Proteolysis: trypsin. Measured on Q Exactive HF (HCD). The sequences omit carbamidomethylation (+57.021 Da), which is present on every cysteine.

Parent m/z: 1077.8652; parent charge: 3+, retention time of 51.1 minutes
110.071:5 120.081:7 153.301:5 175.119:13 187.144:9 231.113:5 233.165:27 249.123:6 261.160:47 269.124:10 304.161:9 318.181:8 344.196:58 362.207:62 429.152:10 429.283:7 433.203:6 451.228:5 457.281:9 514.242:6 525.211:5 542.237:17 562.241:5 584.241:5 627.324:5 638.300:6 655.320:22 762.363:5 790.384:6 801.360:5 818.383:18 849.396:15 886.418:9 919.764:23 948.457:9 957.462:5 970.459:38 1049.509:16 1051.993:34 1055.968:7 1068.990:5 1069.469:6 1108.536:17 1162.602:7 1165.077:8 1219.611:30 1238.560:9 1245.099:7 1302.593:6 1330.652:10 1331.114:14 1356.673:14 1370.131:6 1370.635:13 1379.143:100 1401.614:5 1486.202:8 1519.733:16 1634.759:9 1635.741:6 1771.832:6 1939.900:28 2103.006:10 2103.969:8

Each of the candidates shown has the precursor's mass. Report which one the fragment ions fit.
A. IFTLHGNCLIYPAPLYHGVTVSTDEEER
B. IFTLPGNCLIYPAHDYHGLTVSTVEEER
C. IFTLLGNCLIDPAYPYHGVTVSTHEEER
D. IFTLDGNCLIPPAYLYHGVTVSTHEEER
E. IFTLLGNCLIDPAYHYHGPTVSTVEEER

Option: B; peptide: IFTLPGNCLIYPAHDYHGLTVSTVEEER. Matched b and y ions: 9 for A, 26 for B, 8 for C, 8 for D and 12 for E.

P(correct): 0.99
Ion assignments:
175.119: y1
304.161: y2
433.203: y3
562.241: y4
762.363: y6
849.396: y7
948.457: y8
1049.509: y9
1162.602: y10
1219.611: y11
1356.673: y12
1519.733: y13
1634.759: y14
1771.832: y15
886.418: y15++
1939.900: y17
970.459: y17++
2103.006: y18
1051.993: y18++
1108.536: y19++
1165.077: y20++
1245.099: y21++
1379.143: y24++
957.462: y25+++
1486.202: y26++
261.160: b2
362.207: b3
1370.131: y24-H2O++
1370.635: y24-NH3++
344.196: b3-H2O
457.281: b4-H2O
233.165: a2
231.113: int FT-H2O
249.123: int FT
269.124: int PGN
429.152: int PGNC
542.237: int PGNCL
655.320: int PGNCLI
110.071: immonium H
120.081: immonium F